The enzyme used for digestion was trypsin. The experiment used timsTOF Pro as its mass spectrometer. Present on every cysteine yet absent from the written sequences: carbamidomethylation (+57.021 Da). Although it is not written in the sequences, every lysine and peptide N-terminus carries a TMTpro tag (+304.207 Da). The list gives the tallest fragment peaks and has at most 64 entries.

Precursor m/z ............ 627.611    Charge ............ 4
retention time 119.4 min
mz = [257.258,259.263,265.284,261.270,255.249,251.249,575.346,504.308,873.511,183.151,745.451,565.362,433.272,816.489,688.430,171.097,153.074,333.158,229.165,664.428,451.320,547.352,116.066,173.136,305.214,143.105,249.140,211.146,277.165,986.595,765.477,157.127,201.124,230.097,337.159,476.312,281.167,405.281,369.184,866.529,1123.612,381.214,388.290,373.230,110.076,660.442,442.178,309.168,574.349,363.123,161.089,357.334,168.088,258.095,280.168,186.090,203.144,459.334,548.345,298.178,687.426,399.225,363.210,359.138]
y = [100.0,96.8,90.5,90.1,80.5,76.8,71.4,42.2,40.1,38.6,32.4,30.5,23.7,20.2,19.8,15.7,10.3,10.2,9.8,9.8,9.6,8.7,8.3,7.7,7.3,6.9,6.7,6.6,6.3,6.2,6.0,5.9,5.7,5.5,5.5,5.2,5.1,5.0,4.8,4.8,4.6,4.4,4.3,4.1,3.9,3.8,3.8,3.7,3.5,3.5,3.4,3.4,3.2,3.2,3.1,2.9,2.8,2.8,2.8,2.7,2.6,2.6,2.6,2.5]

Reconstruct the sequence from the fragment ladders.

Precursor m/z = 627.611, charge = 4+, neutral mass = 2506.415 Da.

Start at 19.018 (water plus a proton) and follow the y series from the C-terminus:
y1 451.320: +432.302 = K(+304.21)
y2 565.362: +114.042 = N
y3 664.428: +99.066 = V
y4 765.477: +101.049 = T
y5 866.529: +101.052 = T
y7 1123.612: +257.083 = maybe C(+57.02) + P, or E + Q; order not shown
Gap from the last y ion to MH+: 1383.81 = an unassigned stretch

b ladder, starting at 1.007 for a proton, read from the N-terminus:
b1 433.272: +432.265 = Q with the terminal +304.21
b2 504.308: +71.036 = A
b3 575.346: +71.038 = A
b4 688.430: +113.084 = L/I
b5 745.451: +57.021 = G
b6 816.489: +71.038 = A
b7 873.511: +57.022 = G
b8 986.595: +113.084 = L/I

From b 986.595, y 1123.612 and the neutral mass: 398.22 = an unassigned stretch

That gives QAALGAGL[398.22][257.083]TTVNK; these steps do not settle the rest. Each L may be isoleucine.

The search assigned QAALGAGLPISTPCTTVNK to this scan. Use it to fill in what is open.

PIST weighs 398.217, for the gap of 398.22.
PC(+57.02) weighs 257.083, for the gap of 257.083.
The peptide's calculated mass is 2506.407 Da.

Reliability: 99%
Fragment assignments: 451.320 [y1], 565.362 [y2], 664.428 [y3], 765.477 [y4], 866.529 [y5], 1123.612 [y7], 433.272 [b1], 504.308 [b2], 575.346 [b3], 688.430 [b4], 745.451 [b5], 816.489 [b6], 873.511 [b7], 986.595 [b8], 405.281 [a1], 476.312 [a2], 547.352 [a3], 298.178 [int. PIS], 359.138 [int. TPC], 399.225 [int. PIST], 305.214 [intact tag]